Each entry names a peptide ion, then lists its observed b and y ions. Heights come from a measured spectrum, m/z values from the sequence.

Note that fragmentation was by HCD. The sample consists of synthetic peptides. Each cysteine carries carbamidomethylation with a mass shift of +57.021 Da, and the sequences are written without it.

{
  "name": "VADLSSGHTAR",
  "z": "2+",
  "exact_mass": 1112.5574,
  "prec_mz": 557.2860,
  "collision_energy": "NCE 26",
  "mass_to_charge": [715.35,472.23,286.14,507.75,628.32,943.46,414.72,541.28,171.11,828.43,399.22,347.20,484.26,1014.50,175.12,358.18,486.26,246.16,767.37,868.42,573.29,939.45,314.66,630.31],
  "abundance": [100.0,80.9,70.3,64.0,51.1,49.3,31.6,30.4,27.9,20.9,13.5,11.0,10.4,9.8,9.8,9.8,7.5,5.5,4.4,3.3,2.8,2.7,1.9,1.7],
  "assignment": ["y7","y9++","b3","y10++","y6","y9","y8++","y5","b2","y8","b4","y3","y4","y10","y1","y7++","b5","y2","b8","b9","b6","b10","y6++","b7"]
}

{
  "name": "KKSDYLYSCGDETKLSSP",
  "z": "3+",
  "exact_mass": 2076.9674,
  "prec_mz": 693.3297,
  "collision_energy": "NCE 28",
  "mass_to_charge": [116.07,981.96,203.10,735.40,898.47,129.10,938.44,933.45,632.36,838.39,894.93,985.50,622.32,659.29,573.27,1093.48,761.40,459.26,774.34,1180.52,257.20,493.25,876.43,531.31,368.21,449.74,723.81,1145.53,547.25,601.78,344.23],
  "abundance": [100.0,39.6,35.3,31.7,30.8,28.6,23.8,20.9,14.0,12.9,12.7,10.9,10.0,9.5,9.0,8.9,8.9,8.9,8.7,8.0,7.7,7.7,7.4,7.0,5.3,5.2,4.5,3.8,3.5,3.5,3.5],
  "assignment": ["y1","b17++","y2","b6","b7","b2++","b16++","y9","y6","b14++","b15++","b8","b5","b11++","b9++","y10","y7","b4","b13++","y11","b2","b8++","y8","y5","b6++","b7++","b12++","b9","y10++","b10++","b3"]
}

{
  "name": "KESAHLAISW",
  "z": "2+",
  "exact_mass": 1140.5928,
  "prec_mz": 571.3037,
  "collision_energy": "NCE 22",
  "mass_to_charge": [205.10,292.13,850.48,469.26,737.39,425.74,553.27,666.36,405.21,1013.51,476.25,369.20],
  "abundance": [100.0,95.7,76.8,41.2,25.2,25.0,21.9,20.4,12.3,9.1,7.9,5.2],
  "assignment": ["y1","y2","b8","b9++","b7","b8++","b5","b6","y3","y9","y4","b7++"]
}

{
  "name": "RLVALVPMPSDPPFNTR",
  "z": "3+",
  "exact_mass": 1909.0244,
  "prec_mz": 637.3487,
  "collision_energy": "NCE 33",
  "mass_to_charge": [731.38,652.45,553.38,880.54,1030.50,366.20,515.75,634.33,933.44,175.12,1179.66,846.41,440.30,326.73,537.28,317.67,375.26,817.94,1258.59,877.47],
  "abundance": [100.0,64.9,22.2,21.5,18.8,16.0,14.5,13.5,5.4,4.8,4.6,4.5,4.1,3.0,2.4,2.2,2.2,1.1,0.9,0.8],
  "assignment": ["y6","b6","b5","b8","y9","y6++","y9++","y5","y8","y1","b11","y7","b4","b6++","y4","y5++","b7++","b15++","y11","y16++"]
}

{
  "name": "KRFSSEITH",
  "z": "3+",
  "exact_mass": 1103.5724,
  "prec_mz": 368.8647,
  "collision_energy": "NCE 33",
  "mass_to_charge": [156.08,257.12,370.21,735.38,499.25,586.28,488.75,285.20,606.34,519.30,368.19,216.64,129.07,185.61,848.46,260.16,432.27],
  "abundance": [100.0,40.2,10.4,10.2,4.4,3.4,3.1,2.1,1.7,1.7,1.4,1.4,1.4,1.1,0.8,0.6,0.5],
  "assignment": ["y1","y2","y3","b6","y4","y5","y8++","b2","b5","b4","b6++","b3++","y2++","y3++","b7","b4++","b3"]
}

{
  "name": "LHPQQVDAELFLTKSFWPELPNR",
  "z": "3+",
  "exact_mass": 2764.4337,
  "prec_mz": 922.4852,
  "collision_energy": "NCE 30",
  "mass_to_charge": [1258.15,251.15,1145.57,1145.60,725.39,911.47,386.21,1058.54,1374.72,1131.58,1273.67,499.30,1278.65,1018.50,1487.80,818.42,974.52,1032.03,1081.57,566.29,628.34,175.12,889.45,703.39,1391.73,509.75,637.34,854.46],
  "abundance": [100.0,75.9,41.6,41.6,30.3,17.8,11.3,10.6,10.1,9.0,8.5,7.1,6.8,6.2,6.2,5.8,5.7,5.6,5.6,4.8,4.3,4.1,4.1,3.8,3.8,3.8,3.7,3.1],
  "assignment": ["y21++","b2","y9","y19++","y6","y7","y3","y8","y11","b10","y10","y4","b11","b9","y12","b7","y16++","y17++","y18++","b10++","y5","y1","b8","b6","b12","b9++","y10++","b15++"]
}

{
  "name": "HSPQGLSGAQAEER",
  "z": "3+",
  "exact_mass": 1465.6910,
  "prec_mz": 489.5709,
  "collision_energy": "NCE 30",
  "mass_to_charge": [507.23,504.24,847.39,632.30,620.32,760.36,764.37,433.20,703.34,304.16,354.18,254.12,835.41,175.12,225.10,450.21,424.20,418.21,310.66,480.74,316.65,225.61,707.35,382.69,352.17],
  "abundance": [100.0,86.9,73.6,61.6,46.6,41.5,33.5,31.2,21.7,20.9,20.2,18.0,16.6,16.5,15.7,14.9,13.5,13.1,13.0,12.6,9.6,8.9,8.7,5.8,5.4],
  "assignment": ["b5","y4","y8","y5","b6","y7","b8","y3","y6","y2","b7++","b5++","b9","y1","b2","b4","y8++","b9++","b6++","y9++","y5++","b4++","b7","b8++","y6++"]
}